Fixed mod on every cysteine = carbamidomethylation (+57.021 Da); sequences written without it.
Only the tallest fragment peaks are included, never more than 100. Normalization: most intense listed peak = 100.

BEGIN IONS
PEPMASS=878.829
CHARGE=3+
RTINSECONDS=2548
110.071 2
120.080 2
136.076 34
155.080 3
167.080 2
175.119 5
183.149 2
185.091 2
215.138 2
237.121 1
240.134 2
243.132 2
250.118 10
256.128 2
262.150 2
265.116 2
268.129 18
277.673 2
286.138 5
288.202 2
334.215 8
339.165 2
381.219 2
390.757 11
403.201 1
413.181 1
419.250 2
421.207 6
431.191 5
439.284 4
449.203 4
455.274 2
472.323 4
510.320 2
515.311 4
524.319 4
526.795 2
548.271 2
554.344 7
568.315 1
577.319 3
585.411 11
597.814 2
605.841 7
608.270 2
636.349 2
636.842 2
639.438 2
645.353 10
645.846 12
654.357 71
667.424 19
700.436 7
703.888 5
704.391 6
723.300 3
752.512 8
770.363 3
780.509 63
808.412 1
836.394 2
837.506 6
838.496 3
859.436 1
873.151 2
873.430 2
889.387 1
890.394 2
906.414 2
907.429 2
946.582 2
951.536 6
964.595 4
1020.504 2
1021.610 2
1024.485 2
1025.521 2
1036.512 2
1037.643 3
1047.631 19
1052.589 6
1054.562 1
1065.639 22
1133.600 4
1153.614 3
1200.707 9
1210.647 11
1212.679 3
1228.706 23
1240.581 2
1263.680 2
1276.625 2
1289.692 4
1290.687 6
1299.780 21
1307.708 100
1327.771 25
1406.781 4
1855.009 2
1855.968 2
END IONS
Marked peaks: imm. H at 110.071; b2-NH3++ at 120.080; imm. Y at 136.076; PG internal at 155.080; PS-H2O internal at 167.080; y1 at 175.119; PS internal at 185.091; TY-CO internal at 237.121; PGT internal at 256.128; TY internal at 265.116; PST-H2O internal at 268.129; b5++ at 277.673; PST internal at 286.138; y2 at 288.202; b6++ at 334.215; b7++ at 390.757; y7++ at 419.250; b8++ at 439.284; PSTY internal at 449.203; b4 at 455.274; y4 at 472.323; b10-H2O++ at 524.319; y9++ at 526.795; PSTYV internal at 548.271; b5 at 554.344; y10-H2O++ at 568.315; y10++ at 577.319; y5 at 585.411; y12-H2O++ at 645.353; y12-NH3++ at 645.846; y12++ at 654.357; b6 at 667.424; y6 at 700.436; y13++ at 703.888; y13++ isotope at 704.391; a7 at 752.512; b7 at 780.509; precursor-NH3+++ at 873.151; b9-H2O at 946.582; y8 at 951.536; b9 at 964.595; a10 at 1037.643; b10-H2O at 1047.631; y9 at 1052.589; b10 at 1065.639; a11 at 1200.707; y11 at 1210.647; b11 at 1228.706; y12-H2O at 1289.692; y12-NH3 at 1290.687; a12 at 1299.780; y12 at 1307.708; b12 at 1327.771; y13 at 1406.781
Match: RVAQVIIPSTYVPGTTNHDIALLR, confident, 99%
Modifications: none; Monoisotopic mass: 2633.4653 Da; Matched intensity: 84%; Cleavages seen: 19 of 23; Observed mass: 2633.465 Da; Order not fixed by the main ion series: R1-Q4, A21-L22

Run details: Sample conditions: run type: standard. Fragmentation type: HCD. These are synthetic peptides, not a digest.